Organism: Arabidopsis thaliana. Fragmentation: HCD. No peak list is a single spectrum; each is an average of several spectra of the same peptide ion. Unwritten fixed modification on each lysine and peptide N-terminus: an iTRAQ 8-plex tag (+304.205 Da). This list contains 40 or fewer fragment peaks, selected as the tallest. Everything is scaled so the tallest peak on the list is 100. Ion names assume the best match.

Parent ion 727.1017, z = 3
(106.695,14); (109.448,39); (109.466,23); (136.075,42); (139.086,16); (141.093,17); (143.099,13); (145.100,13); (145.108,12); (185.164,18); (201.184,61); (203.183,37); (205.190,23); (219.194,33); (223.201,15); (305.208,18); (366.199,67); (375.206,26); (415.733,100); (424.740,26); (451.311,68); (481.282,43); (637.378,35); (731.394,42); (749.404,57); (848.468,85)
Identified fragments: 305.21 is cleaved tag; 451.31 is y1; 637.38 is y3; 731.39 is b5-H2O; 749.40 is b5; 848.47 is b6
Best candidate: GTGQTVIVAVLAQGEK [very likely, 90%]
Modifications: only the fixed ones | Elemental formula: C82[13C]14H167N25[15N]2O29 | Monoisotopic mass: 2178.2833 Da | Explained intensity: 32% | Protein's organism: Arabidopsis thaliana